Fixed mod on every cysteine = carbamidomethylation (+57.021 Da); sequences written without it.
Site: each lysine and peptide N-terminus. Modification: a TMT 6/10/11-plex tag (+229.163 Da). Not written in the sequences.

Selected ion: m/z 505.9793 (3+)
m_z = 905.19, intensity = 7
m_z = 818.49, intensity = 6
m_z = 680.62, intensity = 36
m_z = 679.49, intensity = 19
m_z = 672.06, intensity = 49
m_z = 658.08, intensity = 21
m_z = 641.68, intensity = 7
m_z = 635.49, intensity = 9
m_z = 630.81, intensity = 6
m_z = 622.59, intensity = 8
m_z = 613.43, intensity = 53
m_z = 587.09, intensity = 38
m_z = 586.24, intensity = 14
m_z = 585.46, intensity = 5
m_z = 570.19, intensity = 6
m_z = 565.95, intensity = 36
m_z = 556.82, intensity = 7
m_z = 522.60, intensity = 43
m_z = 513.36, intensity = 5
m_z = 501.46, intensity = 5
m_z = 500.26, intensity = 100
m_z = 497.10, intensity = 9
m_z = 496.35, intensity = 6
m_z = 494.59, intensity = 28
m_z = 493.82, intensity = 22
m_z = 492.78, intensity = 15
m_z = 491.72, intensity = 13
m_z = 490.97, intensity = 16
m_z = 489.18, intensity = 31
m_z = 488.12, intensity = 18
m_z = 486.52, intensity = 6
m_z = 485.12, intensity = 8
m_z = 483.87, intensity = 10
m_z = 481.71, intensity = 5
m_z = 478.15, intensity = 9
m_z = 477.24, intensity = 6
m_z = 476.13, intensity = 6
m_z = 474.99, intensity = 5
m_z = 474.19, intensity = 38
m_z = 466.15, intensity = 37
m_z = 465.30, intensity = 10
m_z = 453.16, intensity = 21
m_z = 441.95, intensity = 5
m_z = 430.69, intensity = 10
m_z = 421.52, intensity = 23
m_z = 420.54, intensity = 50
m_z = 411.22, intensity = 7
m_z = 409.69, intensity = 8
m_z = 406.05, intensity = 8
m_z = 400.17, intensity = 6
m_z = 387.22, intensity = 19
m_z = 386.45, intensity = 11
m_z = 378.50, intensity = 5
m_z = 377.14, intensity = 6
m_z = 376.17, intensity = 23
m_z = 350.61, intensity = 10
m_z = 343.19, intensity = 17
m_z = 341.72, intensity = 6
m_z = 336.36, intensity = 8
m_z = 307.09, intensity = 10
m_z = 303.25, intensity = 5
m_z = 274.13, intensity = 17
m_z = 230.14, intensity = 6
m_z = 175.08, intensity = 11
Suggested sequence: RMPGIGWLK [0.90]
Mods: only the fixed ones
Calculated mass: 1514.9161 Da
Precursor error: -0.0 ppm
Intensity explained: 12%
Backbone bonds with an ion: 3 of 8
Source protein: Caytaxin (Atcay, Q8BHE3)
Residues: 243-251
Taxon: Mus musculus
Precursor neutral mass: 1514.916 Da
Residues whose order the peaks leave open: M2-G4, I5-L8
Peaks accounted for: b4++ (336.36); y1+ (376.17); y1+ iso1 (377.14); b1+ (386.45); y2+ or a2+ (489.18); y8++ (565.95); a3+ (586.24)

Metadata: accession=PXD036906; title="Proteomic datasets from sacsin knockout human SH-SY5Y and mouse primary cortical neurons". The material is from Mus musculus. Peptides were generated by digestion with trypsin. Fragmentation = CID. Low-resolution MS/MS; allow 0.5 m/z on fragment masses.